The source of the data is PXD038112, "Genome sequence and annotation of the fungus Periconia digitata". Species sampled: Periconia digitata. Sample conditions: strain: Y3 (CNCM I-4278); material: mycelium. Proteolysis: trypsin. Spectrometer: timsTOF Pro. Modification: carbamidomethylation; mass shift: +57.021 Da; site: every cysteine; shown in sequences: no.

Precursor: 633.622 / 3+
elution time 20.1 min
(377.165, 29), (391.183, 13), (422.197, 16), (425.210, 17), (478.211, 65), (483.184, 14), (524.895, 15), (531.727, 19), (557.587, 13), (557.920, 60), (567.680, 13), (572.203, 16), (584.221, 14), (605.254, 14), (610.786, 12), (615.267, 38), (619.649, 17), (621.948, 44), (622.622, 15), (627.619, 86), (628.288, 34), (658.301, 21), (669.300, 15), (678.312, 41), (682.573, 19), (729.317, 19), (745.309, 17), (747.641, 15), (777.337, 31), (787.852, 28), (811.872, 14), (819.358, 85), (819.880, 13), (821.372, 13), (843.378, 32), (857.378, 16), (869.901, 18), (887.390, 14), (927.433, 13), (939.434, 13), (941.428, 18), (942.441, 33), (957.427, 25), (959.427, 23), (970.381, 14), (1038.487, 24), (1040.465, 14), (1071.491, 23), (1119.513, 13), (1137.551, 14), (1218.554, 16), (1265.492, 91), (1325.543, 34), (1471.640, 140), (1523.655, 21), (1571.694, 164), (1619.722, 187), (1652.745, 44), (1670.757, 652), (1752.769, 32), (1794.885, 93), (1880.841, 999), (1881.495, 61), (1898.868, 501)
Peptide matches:
#1 EVVTDHFEVVEHTDDK (0.99)
Modified residues: none
Chemical formula: C82H123N21O31
Matched intensity: 49%
Bond coverage: 11 of 15
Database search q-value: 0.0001
Specificity: one end was not made by the enzyme
Order not shown by the fragments: E1-V2, T4-D5, V10-E11
Peaks accounted for:
1670.757 → y14
1898.868 → p
1619.722 → b14-H2O
1571.694 → y13
627.619 → p-H2O+++
478.211 → y4
1652.745 → y14-H2O
678.312 → y11++
615.267 → y5
942.441 → y8
1752.769 → b15
843.378 → y7
777.337 → y13-H2O++
377.165 → y3
957.427 → b8
1038.487 → b9-H2O
1071.491 → y9
422.197 → y7++
1218.554 → y10
669.300 → y11-H2O++
1137.551 → b10-H2O
483.184 → internal-EHTD
557.587 → y14+++